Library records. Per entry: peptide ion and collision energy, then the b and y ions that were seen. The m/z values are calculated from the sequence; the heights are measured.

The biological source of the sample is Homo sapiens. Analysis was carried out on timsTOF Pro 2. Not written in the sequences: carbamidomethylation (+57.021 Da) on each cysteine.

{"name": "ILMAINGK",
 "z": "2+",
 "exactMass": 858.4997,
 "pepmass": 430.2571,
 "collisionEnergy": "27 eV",
 "MZ": [227.175, 318.177, 358.216, 431.261, 502.298, 633.339, 746.423],
 "relInt": [52, 68, 78, 49, 24, 100, 47],
 "ann": ["b2", "y3", "b3", "y4", "y5", "y6", "y7"]}

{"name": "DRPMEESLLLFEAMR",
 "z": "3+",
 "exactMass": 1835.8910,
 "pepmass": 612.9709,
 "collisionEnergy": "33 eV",
 "MZ": [306.159, 377.197, 423.177, 500.229, 506.239, 629.271, 653.308, 758.314, 766.377, 766.392, 845.346, 879.476, 958.430, 1071.514, 1079.592, 1184.598],
 "relInt": [89, 100, 53, 33, 29, 71, 100, 55, 12, 71, 13, 13, 49, 73, 53, 47],
 "ann": ["y2", "y3", "b7 2+", "b4", "y4", "b5", "y5", "b6", "b13 2+", "y6", "b7", "y7", "b8", "b9", "y9", "b10"]}

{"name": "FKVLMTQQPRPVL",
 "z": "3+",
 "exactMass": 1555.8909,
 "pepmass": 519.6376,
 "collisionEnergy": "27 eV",
 "MZ": [276.171, 328.223, 375.239, 424.739, 484.324, 488.323, 488.768, 581.377, 615.345, 619.364, 709.436, 713.405, 720.411, 837.494, 848.470, 938.542],
 "relInt": [13, 37, 18, 44, 4, 9, 12, 100, 18, 27, 80, 30, 28, 25, 4, 9],
 "ann": ["b2", "y3", "b3", "b7 2+", "y4", "b4", "b8 2+", "y5", "b10 2+", "b5", "y6", "b12 2+", "b6", "y7", "b7", "y8"]}

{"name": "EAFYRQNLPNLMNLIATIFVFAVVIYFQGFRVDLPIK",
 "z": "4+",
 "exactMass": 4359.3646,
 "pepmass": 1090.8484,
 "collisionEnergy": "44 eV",
 "MZ": [357.250, 470.334, 560.283, 617.304, 667.320, 673.846, 796.388, 840.530, 852.930, 909.421, 909.472, 944.991, 1022.505, 1056.106, 1119.558, 1129.641, 1175.125, 1186.182, 1236.706, 1272.225, 1328.767, 1346.685, 1442.330, 1477.726, 1694.963],
 "relInt": [48, 19, 44, 16, 50, 33, 67, 19, 33, 61, 34, 78, 58, 100, 33, 73, 45, 67, 39, 70, 31, 45, 31, 69, 16],
 "ann": ["y3", "y4", "b9 2+", "b10 2+", "b5", "b11 2+", "b13 2+", "y7", "b14 2+", "b7", "b15 2+", "b16 2+", "b8", "y18 2+", "b9", "y19 2+", "b20 2+", "y20 2+", "y21 2+", "y22 2+", "y23 2+", "b11", "y25 2+", "b12", "y14"]}

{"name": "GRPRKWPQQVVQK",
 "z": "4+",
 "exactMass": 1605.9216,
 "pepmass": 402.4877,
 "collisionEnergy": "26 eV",
 "MZ": [275.171, 298.193, 374.240, 391.233, 439.759, 467.284, 473.308, 503.788, 567.818, 595.379, 601.367, 697.407, 775.457, 781.458, 878.511],
 "relInt": [25, 64, 96, 59, 81, 78, 25, 100, 99, 24, 12, 12, 28, 41, 31],
 "ann": ["y2", "b5 2+", "y3", "b6 2+", "b7 2+", "b4", "y4", "b8 2+", "b9 2+", "b5", "y5", "y11 2+", "y12 2+", "b6", "b7"]}

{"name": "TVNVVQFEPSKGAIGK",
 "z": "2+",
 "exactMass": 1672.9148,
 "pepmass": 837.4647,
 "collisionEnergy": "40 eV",
 "MZ": [315.166, 317.218, 388.255, 414.235, 445.277, 513.303, 573.372, 641.362, 757.457, 788.430, 886.499, 917.473, 1033.568, 1161.626, 1260.695, 1286.674, 1357.711, 1359.763, 1470.795],
 "relInt": [65, 49, 34, 51, 19, 10, 9, 45, 38, 63, 100, 9, 19, 54, 50, 37, 22, 34, 31],
 "ann": ["b3", "y3", "y4", "b4", "y5", "b5", "y6", "b6", "y8", "b7", "y9", "b8", "y10", "y11", "y12", "b12", "b13", "y13", "b14"]}

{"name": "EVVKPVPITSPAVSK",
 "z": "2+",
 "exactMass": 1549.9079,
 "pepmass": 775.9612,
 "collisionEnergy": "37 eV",
 "MZ": [501.303, 553.334, 652.403, 802.467, 899.520, 1095.641],
 "relInt": [22, 91, 62, 100, 56, 58],
 "ann": ["y5", "b5", "b6", "y8", "y9", "y11"]}

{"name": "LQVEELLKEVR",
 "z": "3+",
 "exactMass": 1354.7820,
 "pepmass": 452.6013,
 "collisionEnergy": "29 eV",
 "MZ": [242.150, 274.187, 403.230, 443.771, 531.325, 644.409, 757.493, 886.536, 1015.578],
 "relInt": [35, 98, 71, 89, 100, 41, 49, 60, 38],
 "ann": ["b2", "y2", "y3", "y7 2+", "y4", "y5", "y6", "y7", "y8"]}